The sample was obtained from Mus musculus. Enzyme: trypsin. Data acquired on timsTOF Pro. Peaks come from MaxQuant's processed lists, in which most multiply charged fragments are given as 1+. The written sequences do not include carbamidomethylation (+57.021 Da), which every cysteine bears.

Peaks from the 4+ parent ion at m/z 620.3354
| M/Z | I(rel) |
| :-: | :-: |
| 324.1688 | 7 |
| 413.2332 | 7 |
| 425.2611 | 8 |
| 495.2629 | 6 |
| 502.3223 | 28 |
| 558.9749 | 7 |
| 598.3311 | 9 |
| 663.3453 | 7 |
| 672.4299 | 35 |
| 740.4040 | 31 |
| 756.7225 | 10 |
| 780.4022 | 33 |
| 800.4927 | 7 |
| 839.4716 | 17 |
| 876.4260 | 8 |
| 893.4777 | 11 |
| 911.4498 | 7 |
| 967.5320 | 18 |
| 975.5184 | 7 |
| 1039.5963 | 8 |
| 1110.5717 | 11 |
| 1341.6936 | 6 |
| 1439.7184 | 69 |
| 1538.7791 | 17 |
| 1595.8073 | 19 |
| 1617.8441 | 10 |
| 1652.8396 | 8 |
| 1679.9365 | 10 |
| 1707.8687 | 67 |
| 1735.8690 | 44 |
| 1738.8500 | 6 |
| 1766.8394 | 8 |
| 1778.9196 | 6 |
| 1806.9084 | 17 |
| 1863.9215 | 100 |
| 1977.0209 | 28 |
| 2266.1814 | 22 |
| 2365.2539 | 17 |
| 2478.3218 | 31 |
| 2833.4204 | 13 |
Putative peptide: IVSRPEELREDDVGT[-18.0106]GAGLLEIK
ID confidence: unlikely, 35%
Peak identities:
- 502.3223: y4
- 672.4299: y6
- 800.4927: y8
- 1439.7184: b12
- 1538.7791: b13
- 1595.8073: b14
- 1707.8687: a16
- 1735.8690: b16
- 1778.9196: y17-H2O
- 1806.9084: b17
- 1863.9215: b18
- 1977.0209: b19
- 2266.1814: y21
- 2365.2539: y22
- 2478.3218: prec